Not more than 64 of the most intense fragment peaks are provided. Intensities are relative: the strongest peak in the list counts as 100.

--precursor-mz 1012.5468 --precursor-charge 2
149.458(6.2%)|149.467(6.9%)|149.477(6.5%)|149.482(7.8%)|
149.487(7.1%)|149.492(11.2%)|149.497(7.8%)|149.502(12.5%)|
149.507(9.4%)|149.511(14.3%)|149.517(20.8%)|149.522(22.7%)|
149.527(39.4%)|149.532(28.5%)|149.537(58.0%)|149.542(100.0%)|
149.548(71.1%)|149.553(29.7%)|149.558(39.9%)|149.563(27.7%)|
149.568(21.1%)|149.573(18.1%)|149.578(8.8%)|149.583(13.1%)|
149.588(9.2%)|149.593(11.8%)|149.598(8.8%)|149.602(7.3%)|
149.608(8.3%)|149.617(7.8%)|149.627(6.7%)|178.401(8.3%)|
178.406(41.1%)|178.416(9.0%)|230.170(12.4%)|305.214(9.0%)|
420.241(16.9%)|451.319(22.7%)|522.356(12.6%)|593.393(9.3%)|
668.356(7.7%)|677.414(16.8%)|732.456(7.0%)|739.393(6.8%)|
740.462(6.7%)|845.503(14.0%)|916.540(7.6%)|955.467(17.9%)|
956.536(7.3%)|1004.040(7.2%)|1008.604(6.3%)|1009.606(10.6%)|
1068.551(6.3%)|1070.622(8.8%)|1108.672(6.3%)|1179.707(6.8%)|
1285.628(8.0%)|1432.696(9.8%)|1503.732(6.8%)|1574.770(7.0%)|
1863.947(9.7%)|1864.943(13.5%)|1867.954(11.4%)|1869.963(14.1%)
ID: [TMTpro]-DFTATDLSEFAAK[TMTpro]
Estimated confidence: 90%
Modifications: a TMTpro tag on the N-terminus and a TMTpro tag on K13
Calculated mass: 2023.0759 Da
Explained intensity: 13%
From protein: 3-ketoacyl-CoA thiolase, mitochondrial (ACAA2, P42765)
Position in protein: 26-38
Species: Homo sapiens
Precursor neutral mass: 2023.079 Da
Labelled peaks:
y1 451.319
b6 955.467
b1 420.241
y2 522.356
y3 593.393
whole tag 305.214
b3 668.356
y6 956.536
parent-NH3++ 1004.040
b4 739.393
y4 740.462
b7 1068.551

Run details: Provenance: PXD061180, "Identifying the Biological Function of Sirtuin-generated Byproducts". Sample: Homo sapiens. Conditions of this sample: strain: HCT116; material: cell lysate; extract: soluble fraction after 48-58 °C heat gradient; multiplexed treatments: water control, O-acetyl-ADP-ribose, ADP-ribose, nicotinamide, NAD, AMP (1 mM each). Enzymatic digestion was performed using trypsin. Spectra were recorded on Orbitrap Fusion Lumos using HCD fragmentation.